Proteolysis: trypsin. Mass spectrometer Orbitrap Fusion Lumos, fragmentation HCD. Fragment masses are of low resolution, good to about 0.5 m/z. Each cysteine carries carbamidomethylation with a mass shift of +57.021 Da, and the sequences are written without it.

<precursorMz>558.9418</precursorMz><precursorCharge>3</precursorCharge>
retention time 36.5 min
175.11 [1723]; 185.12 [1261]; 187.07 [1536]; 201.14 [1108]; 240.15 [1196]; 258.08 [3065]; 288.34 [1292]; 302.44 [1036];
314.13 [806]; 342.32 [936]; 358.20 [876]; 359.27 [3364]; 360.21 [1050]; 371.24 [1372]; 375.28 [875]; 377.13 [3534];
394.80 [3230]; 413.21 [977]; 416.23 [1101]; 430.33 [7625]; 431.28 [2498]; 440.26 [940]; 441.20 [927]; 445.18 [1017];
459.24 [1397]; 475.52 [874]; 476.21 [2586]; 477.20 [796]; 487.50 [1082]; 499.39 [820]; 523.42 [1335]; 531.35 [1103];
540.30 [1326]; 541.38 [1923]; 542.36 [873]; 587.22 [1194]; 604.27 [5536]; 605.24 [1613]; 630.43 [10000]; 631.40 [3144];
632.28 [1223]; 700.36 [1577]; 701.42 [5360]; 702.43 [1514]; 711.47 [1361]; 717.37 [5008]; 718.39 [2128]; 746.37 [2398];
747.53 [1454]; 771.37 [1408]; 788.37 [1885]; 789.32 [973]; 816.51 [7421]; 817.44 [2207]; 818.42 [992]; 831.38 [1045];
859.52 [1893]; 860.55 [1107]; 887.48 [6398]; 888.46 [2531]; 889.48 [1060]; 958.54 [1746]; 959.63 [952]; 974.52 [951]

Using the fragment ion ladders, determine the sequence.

For the precursor at m/z 558.9418 in charge state 3+, the neutral mass is 1673.804 Da.

For the y series, read from the C-terminus and start from water plus a proton (19.018):
y1 175.11: +156.09 = R
y2 288.34: +113.23 = L/I
y3 359.27: +70.93 = A
y4 430.33: +71.06 = A
y6 630.43: +200.10 = a gap (could be A + E, or L/I + S, or T + V, in either order)
y7 701.42: +70.99 = A
y8 816.51: +115.09 = D
y9 887.48: +70.97 = A
y10 958.54: +71.06 = A
The whole peptide (MH+) lies 716.27 above the last y ion, matching a gap, not read here

Stepping through the b ions from the N-terminus, beginning from a proton (1.007):
b? 377.13: +376.12 = a gap, not read here
b? 476.21: +99.08 = V
b? 604.27: +128.06 = K/Q
b? 717.37: +113.10 = L/I
b? 788.37: +71.00 = A
b? 859.52: +71.15 = A
b? 974.52: +115.00 = D

From these steps alone: [gap 376.12]V(K/Q)LAADA[gap 200.10]AALR. Read L as L or I.

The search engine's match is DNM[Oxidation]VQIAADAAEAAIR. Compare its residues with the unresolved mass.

376.12 Da is DNM[Oxidation], whose residues add up to 376.105.
200.10 Da is AE, whose residues add up to 200.080.
Total: 1673.804 Da calculated, 1673.804 Da from the precursor.

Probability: 99%
Peak annotations: {"y1 +R": 175.11, "y2 +I": 288.34, "y3 +A": 359.27, "y4 +A": 430.33, "y6 +AE": 630.43, "y7 +A": 701.42, "y8 +D": 816.51, "y9 +A": 887.48, "y10 +A": 958.54, "b3 +DNM[Oxidation]": 377.13, "b4 +V": 476.21, "b5 +Q": 604.27, "b6 +I": 717.37, "b7 +A": 788.37, "b7++": 394.80, "b8 +A": 859.52, "b9 +D": 974.52, "b10++ +A": 523.42, "y5-H2O": 541.38, "b5-NH3": 587.22, "b6-NH3": 700.36, "b7-NH3 or y15-H2O++": 771.37, "y3 iso1": 360.21, "y4 iso1": 431.28, "b4 iso1": 477.20, "b5 iso1": 605.24, "y6 iso1": 631.40, "y7 iso1": 702.43, "b6 iso1": 718.39, "b7 iso1": 789.32, "y8 iso1": 817.44, "b8 iso1": 860.55, "y9 iso1": 888.46, "y10 iso1": 959.63}